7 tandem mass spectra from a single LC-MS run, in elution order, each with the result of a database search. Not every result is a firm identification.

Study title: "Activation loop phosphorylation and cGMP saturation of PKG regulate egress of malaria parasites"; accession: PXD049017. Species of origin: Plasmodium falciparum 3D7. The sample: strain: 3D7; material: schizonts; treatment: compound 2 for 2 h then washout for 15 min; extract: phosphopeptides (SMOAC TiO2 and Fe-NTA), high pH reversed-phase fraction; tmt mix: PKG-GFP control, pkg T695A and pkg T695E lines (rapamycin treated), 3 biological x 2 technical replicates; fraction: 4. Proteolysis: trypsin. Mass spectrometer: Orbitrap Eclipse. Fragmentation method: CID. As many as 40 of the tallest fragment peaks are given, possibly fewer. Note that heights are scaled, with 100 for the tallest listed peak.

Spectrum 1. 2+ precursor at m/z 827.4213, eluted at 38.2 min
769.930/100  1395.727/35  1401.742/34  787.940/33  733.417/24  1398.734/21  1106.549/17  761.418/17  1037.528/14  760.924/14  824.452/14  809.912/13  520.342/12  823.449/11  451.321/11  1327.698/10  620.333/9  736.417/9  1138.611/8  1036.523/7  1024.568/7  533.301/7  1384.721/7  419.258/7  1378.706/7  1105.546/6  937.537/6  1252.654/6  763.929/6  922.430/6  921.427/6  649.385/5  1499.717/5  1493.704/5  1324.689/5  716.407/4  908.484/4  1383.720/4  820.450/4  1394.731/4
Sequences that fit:
#1 (tmtpro)-NNSISSES(ph)K(tmtpro) [near certain]
Molecular formula: C53[13C]14H115N14[15N]4O27P
Calculated mass: 1652.8268 Da
Explained intensity: 24%
Order taken from the database: S6-E7
Explained peaks: b4 (733.417), y2-H3PO4 (520.342), y5-H3PO4 (823.449), y1 (451.321), b3 (620.333), y4-H3PO4 (736.417), b7 (1036.523), b2 (533.301), b1 (419.258), b8-H3PO4 (1105.546), y5 M+1 (922.430), y5 (921.427), y3-H3PO4 (649.385), b5 (820.450)

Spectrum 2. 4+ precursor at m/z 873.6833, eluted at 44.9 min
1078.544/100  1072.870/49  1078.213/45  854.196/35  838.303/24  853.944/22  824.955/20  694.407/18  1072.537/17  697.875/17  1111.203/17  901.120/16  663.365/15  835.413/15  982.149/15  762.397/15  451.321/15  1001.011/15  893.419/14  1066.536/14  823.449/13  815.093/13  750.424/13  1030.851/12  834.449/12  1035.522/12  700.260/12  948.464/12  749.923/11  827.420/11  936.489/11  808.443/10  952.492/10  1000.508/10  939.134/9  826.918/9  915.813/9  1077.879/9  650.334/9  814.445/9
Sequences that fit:
#1 (tmtpro)-SEENEK(tmtpro)S(ph)EENEK(tmtpro)NEENEK(tmtpro) [near certain]
Molecular formula: C117[13C]28H236N29[15N]8O58P
Calculated mass: 3490.7095 Da
Explained intensity: 32%
Order taken from the database: S1-E3, N4-E5, E8-N10, N16-E17
Explained peaks: y3 (694.407), b7-H3PO4^2+ (697.875), b6^2+ (663.365), b8-H3PO4^2+ (762.397), y1 (451.321), y11^2+ M+1 (1001.011), b5 (893.419), y6 (1066.536), y4 (823.449), y7^2+ M+1 (750.424), b11-H3PO4^2+ (948.464), y7^2+ (749.923), b9-H3PO4^2+ M+1 (827.420), y5 (952.492), y11^2+ (1000.508), b9-H3PO4^2+ (826.918), b3 (650.334), y8^2+ (814.445)

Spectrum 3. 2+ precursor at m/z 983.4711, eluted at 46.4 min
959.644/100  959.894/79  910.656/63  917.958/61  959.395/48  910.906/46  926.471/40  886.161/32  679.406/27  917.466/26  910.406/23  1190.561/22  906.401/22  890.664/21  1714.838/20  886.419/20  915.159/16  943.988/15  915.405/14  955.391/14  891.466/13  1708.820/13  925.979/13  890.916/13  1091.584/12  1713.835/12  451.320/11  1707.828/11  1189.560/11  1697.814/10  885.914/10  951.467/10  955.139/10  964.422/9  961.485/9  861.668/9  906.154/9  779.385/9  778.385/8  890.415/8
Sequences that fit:
#1 (tmtpro)-NNNMIS(ph)NDNNK(tmtpro) [very likely]
Molecular formula: C64[13C]14H131N20[15N]4O30PS
Calculated mass: 1964.9272 Da
Explained intensity: 8%
Order taken from the database: N1-M4, S6-D8
Explained peaks: y3 (679.406), b5 (891.466), y1 (451.320), b8-H3PO4 (1189.560), b4 (778.385)

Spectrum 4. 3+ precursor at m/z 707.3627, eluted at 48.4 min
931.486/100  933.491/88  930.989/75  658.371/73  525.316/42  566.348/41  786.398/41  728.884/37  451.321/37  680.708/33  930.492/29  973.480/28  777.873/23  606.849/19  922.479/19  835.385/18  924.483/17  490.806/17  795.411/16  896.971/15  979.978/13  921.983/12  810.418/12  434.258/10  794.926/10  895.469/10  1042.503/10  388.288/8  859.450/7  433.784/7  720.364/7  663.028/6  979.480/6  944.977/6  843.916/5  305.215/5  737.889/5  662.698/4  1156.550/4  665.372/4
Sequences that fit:
#1 (tmtpro)-EK(tmtpro)NS(ph)YEDDK(tmtpro) [near certain]
Molecular formula: C70[13C]21H146N15[15N]6O33P
Calculated mass: 2119.0656 Da
Explained intensity: 40%
Order taken from the database: none
Explained peaks: b4-H3PO4^2+ (525.316), y2 (566.348), b8-H3PO4^2+ (786.398), b7-H3PO4^2+ (728.884), y1 (451.321), y5 (973.480), b7^2+ (777.873), b5-H3PO4^2+ (606.849), b8^2+ (835.385), b3^2+ (490.806), y4 (810.418), b1 (434.258), y8-H3PO4^2+ (794.926), y6-H3PO4 (1042.503), b2^2+ (433.784), b6^2+ (720.364), y8^2+ (843.916), intact tag (305.215), y7-H3PO4 (1156.550)

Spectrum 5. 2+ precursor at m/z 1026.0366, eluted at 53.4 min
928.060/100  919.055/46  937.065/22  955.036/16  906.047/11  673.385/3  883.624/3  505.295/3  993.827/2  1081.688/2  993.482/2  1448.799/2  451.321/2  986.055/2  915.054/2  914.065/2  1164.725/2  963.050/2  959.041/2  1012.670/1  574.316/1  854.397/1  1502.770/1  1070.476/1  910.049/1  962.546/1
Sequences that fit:
#1 (tmtpro)-AES(ph)VTS(ph)EK(tmtpro)K(tmtpro) [toss-up]
#2 (tmtpro)-AES(ph)VT(ph)SEK(tmtpro)K(tmtpro) [long shot]
The site of the modification is ambiguous.
Explained peaks for the leading candidate: b4-H3PO4 (673.385), y2 (883.624), b2 (505.295), y4-H3PO4 (1081.688), y7-H3PO4 (1448.799), y1 (451.321), y3 (1012.670), b3-H3PO4 (574.316), b5-H2O (854.397), b8-H3PO4 (1502.770), b7-H3PO4 (1070.476)

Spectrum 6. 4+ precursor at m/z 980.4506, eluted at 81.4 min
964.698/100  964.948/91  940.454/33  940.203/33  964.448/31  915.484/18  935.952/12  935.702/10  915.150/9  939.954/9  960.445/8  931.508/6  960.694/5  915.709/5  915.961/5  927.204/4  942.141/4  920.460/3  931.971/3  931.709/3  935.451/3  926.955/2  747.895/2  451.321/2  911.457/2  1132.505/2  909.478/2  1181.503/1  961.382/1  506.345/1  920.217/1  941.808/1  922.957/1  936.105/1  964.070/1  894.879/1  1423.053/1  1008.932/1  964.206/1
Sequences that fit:
#1 (tmtpro)-DES(ph)NLNYLHSDDEVFM(ox)DNSS(ph)DQK(tmtpro)K(tmtpro) [long shot]
#2 (tmtpro)-DES(ph)NLNYLHSDDEVFM(ox)DNS(ph)SDQK(tmtpro)K(tmtpro) [long shot]
#3 (tmtpro)-DESNLNYLHS(ph)DDEVFM(ox)DNSS(ph)DQK(tmtpro)K(tmtpro) [long shot]
#4 (tmtpro)-DESNLNYLHS(ph)DDEVFM(ox)DNS(ph)SDQK(tmtpro)K(tmtpro) [long shot]
The site of the modification is ambiguous.
Explained peaks for the leading candidate: precursor-CH4SO^4+ M+1 (964.698), precursor-CH4SO^4+ M+2 (964.948), precursor-CH4SO^4+ (964.448), y7^2+ (747.895), y1 (451.321), y3^2+ (506.345)

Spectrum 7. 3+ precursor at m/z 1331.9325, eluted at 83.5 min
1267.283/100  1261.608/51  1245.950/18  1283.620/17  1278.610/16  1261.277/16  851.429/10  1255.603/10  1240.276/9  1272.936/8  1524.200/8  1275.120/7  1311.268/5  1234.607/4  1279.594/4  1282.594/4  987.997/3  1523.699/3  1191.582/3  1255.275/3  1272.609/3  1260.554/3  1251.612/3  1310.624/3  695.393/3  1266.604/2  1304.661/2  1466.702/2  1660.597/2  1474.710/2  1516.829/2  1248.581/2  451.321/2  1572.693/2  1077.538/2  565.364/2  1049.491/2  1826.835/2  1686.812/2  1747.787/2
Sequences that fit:
#1 (tmtpro)-VSMNDS(ph)ELS(ph)LNNHDNNNDVIINNNM(ox)HGGK(tmtpro) [very likely]
Molecular formula: C144[13C]14H257N45[15N]4O63P2S2
Calculated mass: 3992.7681 Da
Explained intensity: 13%
Order taken from the database: V1-D5, S6-L8, S9-D18, V19-I20, N23-H26
Explained peaks: b5 (851.429), b24-H3PO4^2+ (1524.200), y20-H2O^2+ (1275.120), y8 (1191.582), b8 (1260.554), y9 (1304.661), y11 (1516.829), y1 (451.321), y7 (1077.538), y3 (565.364), b7-H3PO4 (1049.491)